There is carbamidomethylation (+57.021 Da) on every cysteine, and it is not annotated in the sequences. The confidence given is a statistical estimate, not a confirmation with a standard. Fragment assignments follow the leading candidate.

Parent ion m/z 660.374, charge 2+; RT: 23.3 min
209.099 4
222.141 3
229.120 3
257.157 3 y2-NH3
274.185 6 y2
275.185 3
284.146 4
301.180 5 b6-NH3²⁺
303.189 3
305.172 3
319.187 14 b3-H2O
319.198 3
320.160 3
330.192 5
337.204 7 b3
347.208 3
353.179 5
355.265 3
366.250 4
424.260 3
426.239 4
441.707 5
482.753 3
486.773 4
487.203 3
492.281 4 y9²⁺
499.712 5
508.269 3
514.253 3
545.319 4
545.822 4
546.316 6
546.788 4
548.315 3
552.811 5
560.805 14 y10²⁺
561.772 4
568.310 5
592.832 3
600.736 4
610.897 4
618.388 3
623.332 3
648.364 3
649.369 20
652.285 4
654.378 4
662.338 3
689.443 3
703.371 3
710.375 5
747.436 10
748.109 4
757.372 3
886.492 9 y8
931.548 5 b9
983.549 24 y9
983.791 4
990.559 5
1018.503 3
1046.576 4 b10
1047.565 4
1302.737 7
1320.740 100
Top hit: KAHPALVVDDVR
Chance of being right: 90%
Calculated mass: 1318.7357 Da
Matched intensity: 23%
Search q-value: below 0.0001
Protein's organism: Caulobacter vibrioides
Precursor neutral mass: 1318.733 Da
Residues whose order the peaks leave open: K1-A2, A5-D9, V11-R12

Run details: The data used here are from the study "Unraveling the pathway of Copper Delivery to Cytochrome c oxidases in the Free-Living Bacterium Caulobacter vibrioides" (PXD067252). The specimen is from Caulobacter vibrioides NA1000. Conditions of this sample: strain: NA1000; material: whole cells. Proteins were subjected to digestion with trypsin. MS/MS acquired on timsTOF Pro.